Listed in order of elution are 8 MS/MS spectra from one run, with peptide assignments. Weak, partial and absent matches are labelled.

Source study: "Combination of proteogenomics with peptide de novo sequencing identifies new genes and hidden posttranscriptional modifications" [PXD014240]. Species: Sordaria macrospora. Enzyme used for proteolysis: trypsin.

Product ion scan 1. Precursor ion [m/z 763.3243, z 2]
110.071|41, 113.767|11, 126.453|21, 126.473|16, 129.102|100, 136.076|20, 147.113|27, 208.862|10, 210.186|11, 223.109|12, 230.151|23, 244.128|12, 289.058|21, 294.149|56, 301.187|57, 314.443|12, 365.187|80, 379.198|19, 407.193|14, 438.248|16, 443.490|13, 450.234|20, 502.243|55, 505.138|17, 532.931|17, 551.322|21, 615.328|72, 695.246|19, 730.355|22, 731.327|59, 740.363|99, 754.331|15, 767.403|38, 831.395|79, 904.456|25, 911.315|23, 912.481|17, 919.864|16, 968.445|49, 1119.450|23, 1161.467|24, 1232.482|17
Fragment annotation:
H immonium 110.071
y1-H2O 129.102
Y immonium 136.076
y1 147.113
a2 223.109
y2-CH4SO 230.151
int. SGV 244.128
int. C[+47.9847]H 289.058
y2 294.149
y3-CH4SO 301.187
y3 365.187
a4 379.198
b4 407.193
y4-CH4SO 438.248
y4 502.243
int. C[+47.9847]HTD 505.138
y5 615.328
b6 695.246
y6 730.355
parent-CH4SO++ 731.327
parent-H2O++ 754.331
y7-CH4SO 767.403
y7 831.395
b8 911.315
y8 968.445
y9 1119.450
b10 1161.467
b11 1232.482
Proposed sequence: YSGVC[+47.9847]HTDLHAM[+15.9949]K
Assignment confidence: 90%
Runners-up: none

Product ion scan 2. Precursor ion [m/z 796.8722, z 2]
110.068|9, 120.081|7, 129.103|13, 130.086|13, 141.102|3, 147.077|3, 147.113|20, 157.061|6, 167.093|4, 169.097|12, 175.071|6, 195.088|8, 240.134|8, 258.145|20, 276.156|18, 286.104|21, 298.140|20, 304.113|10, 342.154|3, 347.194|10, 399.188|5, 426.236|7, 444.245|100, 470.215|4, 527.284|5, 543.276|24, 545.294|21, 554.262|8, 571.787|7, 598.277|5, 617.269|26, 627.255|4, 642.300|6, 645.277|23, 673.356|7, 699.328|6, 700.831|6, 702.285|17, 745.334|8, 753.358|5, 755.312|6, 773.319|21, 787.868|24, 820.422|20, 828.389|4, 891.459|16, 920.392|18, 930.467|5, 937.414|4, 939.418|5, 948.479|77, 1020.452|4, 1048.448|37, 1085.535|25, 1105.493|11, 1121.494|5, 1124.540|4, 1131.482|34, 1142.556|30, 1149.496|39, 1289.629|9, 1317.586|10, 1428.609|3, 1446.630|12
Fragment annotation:
F immonium 120.081
y1-H2O 129.103
y1-NH3 130.086
int. PA-CO 141.102
a2 147.077
y1 147.113
b2-H2O 157.061
int. GH-CO 167.093
int. PA 169.097
b2 175.071
int. GH 195.088
y2-H2O 258.145
y2 276.156
b3-H2O 286.104
int. PAE 298.140
b3 304.113
int. FGH 342.154
y3 347.194
int. TPAE 399.188
y4-H2O 426.236
y4 444.245
y5-H2O 527.284
y10++ 543.276
y5 545.294
y11++ 571.787
b6-H2O 627.255
y6 673.356
y13-H2O++ 700.831
b7 702.285
y14++ 753.358
b8-H2O 755.312
b8 773.319
parent-H2O++ 787.868
y7 820.422
y8 891.459
b9 920.392
y9-H2O 930.467
y9 948.479
a10 1020.452
b10 1048.448
y10 1085.535
y11-H2O 1124.540
b11-H2O 1131.482
y11 1142.556
b11 1149.496
y12 1289.629
b13 1317.586
b14-H2O 1428.609
b14 1446.630
Proposed sequence: SSEFGHGAFQTPAEK
Assignment confidence: 99%
Runners-up: none

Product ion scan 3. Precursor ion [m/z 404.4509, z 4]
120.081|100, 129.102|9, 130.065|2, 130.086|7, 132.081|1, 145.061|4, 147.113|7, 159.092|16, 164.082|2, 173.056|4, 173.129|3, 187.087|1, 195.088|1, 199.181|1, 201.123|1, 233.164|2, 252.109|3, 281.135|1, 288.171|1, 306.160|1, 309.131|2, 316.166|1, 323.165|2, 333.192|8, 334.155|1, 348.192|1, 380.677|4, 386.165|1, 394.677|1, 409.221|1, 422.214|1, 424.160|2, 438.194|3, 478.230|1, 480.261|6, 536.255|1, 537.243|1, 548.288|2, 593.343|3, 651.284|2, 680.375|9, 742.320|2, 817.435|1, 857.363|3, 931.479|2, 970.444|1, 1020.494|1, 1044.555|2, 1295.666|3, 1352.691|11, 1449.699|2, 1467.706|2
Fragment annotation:
F immonium 120.081
y1-H2O 129.102
y1-NH3 130.086
int. N[+0.9840]G-CO 145.061
y1 147.113
W immonium 159.092
int. N[+0.9840]G 173.056
int. SL-CO 173.129
int. GH 195.088
int. SL 201.123
int. NH 252.109
int. FW-CO 306.160
int. GGGH 309.131
y2-NH3 316.166
y2 333.192
int. FW 334.155
int. SLF 348.192
y6++ 409.221
int. GHIN 422.214
y3 480.261
y4 593.343
y5 680.375
y6 817.435
y7 931.479
y8 1044.555
y11 1295.666
y12 1352.691
y13-H2O 1449.699
y13 1467.706
Proposed sequence: FN[+0.9840]GGGHINHSLFWK
Assignment confidence: 98%
Runners-up: none

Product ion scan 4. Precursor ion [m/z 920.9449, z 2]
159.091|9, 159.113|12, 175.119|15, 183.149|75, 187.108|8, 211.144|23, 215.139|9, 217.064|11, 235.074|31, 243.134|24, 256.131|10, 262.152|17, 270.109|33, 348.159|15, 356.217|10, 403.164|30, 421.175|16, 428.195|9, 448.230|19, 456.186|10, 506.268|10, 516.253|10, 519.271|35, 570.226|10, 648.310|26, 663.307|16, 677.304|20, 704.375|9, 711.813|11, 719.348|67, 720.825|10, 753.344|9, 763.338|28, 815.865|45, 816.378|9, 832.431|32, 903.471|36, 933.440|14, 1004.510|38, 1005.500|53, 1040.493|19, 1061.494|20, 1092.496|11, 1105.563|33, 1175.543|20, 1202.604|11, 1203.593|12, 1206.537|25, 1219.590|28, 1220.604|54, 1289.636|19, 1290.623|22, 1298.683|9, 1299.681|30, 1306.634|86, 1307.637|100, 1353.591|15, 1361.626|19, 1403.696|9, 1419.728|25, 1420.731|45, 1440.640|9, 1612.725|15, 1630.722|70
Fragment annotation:
W immonium 159.091
a2 159.113
y1 175.119
b2 187.108
int. SM[+15.9949]-H2O 217.064
int. SM[+15.9949] 235.074
b3-H2O 256.131
y2 262.152
int. SM[+15.9949]L 348.159
b4-H2O 403.164
b4 421.175
y3 448.230
b5-H2O 516.253
y4 519.271
y5 648.310
y6 719.348
y7 832.431
y8 903.471
y9 1004.510
y10 1105.563
y11 1220.604
y12 1307.637
y13-NH3 1403.696
Proposed sequence: SVSM[+15.9949]LSN[+0.9840]TTAIAEAWSR
Assignment confidence: 70%
Runners-up: SVSM[+15.9949]LSNTTAIAEAWSR selected as M+1 (25%)

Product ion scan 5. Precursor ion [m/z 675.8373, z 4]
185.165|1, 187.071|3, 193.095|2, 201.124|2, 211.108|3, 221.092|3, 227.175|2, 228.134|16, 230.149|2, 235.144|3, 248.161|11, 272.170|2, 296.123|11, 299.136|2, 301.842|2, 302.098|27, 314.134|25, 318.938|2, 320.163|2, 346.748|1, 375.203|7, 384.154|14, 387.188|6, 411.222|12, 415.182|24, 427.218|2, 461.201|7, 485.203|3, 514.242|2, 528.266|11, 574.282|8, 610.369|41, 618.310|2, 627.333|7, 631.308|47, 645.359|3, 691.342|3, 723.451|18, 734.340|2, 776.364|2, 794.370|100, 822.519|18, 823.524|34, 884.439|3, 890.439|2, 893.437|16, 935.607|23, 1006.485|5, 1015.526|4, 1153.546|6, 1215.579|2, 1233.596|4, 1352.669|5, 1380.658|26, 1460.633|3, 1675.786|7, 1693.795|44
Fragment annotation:
int. YG-CO 193.095
int. LS 201.124
b2-NH3 211.108
int. YG 221.092
b2 228.134
y2-H2O 230.149
y2 248.161
int. PTD-H2O 296.123
int. PTD 314.134
b3 375.203
int. YGY 384.154
y3 411.222
int. PTDL 427.218
int. FPTD 461.201
int. GYYT 485.203
y4 574.282
y5 631.308
y6-H2O 776.364
y6 794.370
b7-H2O 884.439
y15-H2O++ 890.439
y7 893.437
b8 1015.526
b10-H2O 1215.579
b10 1233.596
a11 1352.669
b11 1380.658
b14-H2O 1675.786
b14 1693.795
Proposed sequence: INFFDKHLSMFPTDLVYGYYTK selected as M+1
Assignment confidence: 99%
Runners-up: none

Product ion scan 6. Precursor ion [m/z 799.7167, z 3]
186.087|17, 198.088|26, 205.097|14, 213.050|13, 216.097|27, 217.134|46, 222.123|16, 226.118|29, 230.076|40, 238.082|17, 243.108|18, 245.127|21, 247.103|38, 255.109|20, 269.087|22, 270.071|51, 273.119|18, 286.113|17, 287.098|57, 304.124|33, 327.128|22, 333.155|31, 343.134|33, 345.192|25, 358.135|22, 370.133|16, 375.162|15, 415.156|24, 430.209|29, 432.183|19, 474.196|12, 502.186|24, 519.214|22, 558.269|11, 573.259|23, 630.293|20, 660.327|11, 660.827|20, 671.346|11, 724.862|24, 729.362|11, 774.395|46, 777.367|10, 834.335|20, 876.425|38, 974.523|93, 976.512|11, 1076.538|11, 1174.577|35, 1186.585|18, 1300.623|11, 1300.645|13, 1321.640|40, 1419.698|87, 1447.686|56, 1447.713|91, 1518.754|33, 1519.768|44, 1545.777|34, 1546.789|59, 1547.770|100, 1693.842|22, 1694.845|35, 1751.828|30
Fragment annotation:
int. GAG 186.087
int. SGA-H2O 198.088
int. SGA 216.097
b3 226.118
y2-NH3 230.076
int. AGN 243.108
y2 247.103
int. GQS-H2O 255.109
int. GQS 273.119
y3-H2O 286.113
y3-NH3 287.098
y3 304.124
int. PDN 327.128
int. FGQ 333.155
y4-NH3 358.135
y4 375.162
y5-NH3 415.156
b5 430.209
y5 432.183
int. PDNF 474.196
y6-NH3 502.186
y6 519.214
b6 558.269
b7 671.346
y9-NH3 834.335
b9 974.523
b11 1186.585
b12 1300.645
b13 1447.713
b14 1546.789
b15 1693.842
b15 13C 1694.845
Proposed sequence: AGPFGQLFRPDNFVFGQSGAGNN
Assignment confidence: 99%
Runners-up: none

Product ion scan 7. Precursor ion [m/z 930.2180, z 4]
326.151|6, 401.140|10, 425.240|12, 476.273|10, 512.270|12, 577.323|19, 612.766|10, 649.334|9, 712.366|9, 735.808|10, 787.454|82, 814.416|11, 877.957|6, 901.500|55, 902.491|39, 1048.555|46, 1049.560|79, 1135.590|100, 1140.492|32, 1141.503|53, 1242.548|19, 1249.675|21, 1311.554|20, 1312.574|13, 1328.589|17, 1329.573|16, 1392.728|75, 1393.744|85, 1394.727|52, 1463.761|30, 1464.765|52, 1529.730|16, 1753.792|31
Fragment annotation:
b4 401.140
int. PDLV 425.240
y4 476.273
y5 577.323
b12-NH3++ 612.766
y7 787.454
y8 901.500
y9 1048.555
y9 13C 1049.560
y10 1135.590
b11 1140.492
b11 13C 1141.503
b13-NH3 1311.554
b13 1328.589
y13 1392.728
y13 13C 1393.744
y14 1463.761
y14 13C 1464.765
Proposed sequence: NDGNPATHSFVTSPDLVVAMSIAGSLSFNPLTDTLK selected as M+1
Assignment confidence: 70%
Runners-up: N[+0.9840]DGNPATHSFVTSPDLVVAMSIAGSLSFNPLTDTLK (10%); NDGN[+0.9840]PATHSFVTSPDLVVAMSIAGSLSFNPLTDTLK (10%)

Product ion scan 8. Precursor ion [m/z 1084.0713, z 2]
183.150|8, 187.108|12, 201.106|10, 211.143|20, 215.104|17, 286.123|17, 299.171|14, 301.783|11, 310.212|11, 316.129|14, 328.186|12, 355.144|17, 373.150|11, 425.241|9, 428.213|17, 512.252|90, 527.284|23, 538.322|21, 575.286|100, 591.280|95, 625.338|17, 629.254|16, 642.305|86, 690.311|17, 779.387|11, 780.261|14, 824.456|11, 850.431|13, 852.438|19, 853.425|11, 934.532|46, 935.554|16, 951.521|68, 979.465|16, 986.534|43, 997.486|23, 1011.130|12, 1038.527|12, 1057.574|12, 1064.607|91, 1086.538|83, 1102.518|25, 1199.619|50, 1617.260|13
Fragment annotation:
a2 187.108
b2 215.104
int. PMG 286.123
int. LGQ 299.171
int. PIV 310.212
b3 328.186
int. LGQE 428.213
y6 575.286
b6 642.305
y7 690.311
b8 852.438
b9 951.521
b10 1064.607
y10 1102.518
Proposed sequence: DVLGQEPIVLPLW[+15.9949]DPMGSLA selected as M+1
Assignment confidence: 55%
Runners-up: DVLGQEPIVLPLWDPM[+15.9949]GSLA selected as M+1 (10%); anything else (35%)